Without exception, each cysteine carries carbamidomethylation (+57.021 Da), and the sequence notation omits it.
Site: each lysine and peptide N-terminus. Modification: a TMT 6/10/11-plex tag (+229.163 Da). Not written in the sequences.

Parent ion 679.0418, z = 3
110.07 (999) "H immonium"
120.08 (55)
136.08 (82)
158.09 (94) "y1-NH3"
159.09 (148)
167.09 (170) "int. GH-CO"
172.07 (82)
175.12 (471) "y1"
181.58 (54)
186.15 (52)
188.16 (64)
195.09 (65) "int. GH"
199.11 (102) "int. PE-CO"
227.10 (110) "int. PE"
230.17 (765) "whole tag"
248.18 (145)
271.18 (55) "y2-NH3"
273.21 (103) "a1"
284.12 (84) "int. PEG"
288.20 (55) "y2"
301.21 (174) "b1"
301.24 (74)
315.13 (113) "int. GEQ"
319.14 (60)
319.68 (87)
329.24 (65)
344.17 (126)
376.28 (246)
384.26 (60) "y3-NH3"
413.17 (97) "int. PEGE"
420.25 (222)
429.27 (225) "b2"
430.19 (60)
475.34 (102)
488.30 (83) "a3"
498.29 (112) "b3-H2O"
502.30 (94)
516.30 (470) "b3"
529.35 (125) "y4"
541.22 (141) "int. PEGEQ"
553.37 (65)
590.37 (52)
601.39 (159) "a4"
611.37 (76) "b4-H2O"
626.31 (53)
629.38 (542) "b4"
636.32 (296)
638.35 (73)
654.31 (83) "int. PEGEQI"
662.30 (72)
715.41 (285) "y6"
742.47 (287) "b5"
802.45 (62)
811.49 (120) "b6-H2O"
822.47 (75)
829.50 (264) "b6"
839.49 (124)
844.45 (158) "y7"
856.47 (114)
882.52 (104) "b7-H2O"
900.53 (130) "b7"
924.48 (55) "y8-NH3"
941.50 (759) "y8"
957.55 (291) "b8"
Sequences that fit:
- AQSLLSAGHPEGEQIIR (confidence 99%)
Modifications: only the fixed ones; Theoretical neutral mass: 2034.1061 Da; Matched intensity: 74%; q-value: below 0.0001; Source protein: Spectrin beta chain, erythrocytic (Sptb, P15508)

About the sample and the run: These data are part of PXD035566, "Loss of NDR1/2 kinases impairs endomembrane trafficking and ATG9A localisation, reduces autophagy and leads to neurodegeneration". The specimen is from Mus musculus. The sample: strain: C57BL/6J background; material: hippocampus; time: postnatal day 20; extract: total proteome (phospho-enrichment flow-through), high-pH reversed-phase fraction; tmt mix: 5 control and 5 Ndr1/2 double knockout hippocampi; fraction: high-pH fraction 4. Protease: trypsin. Acquired on Orbitrap Eclipse with HCD.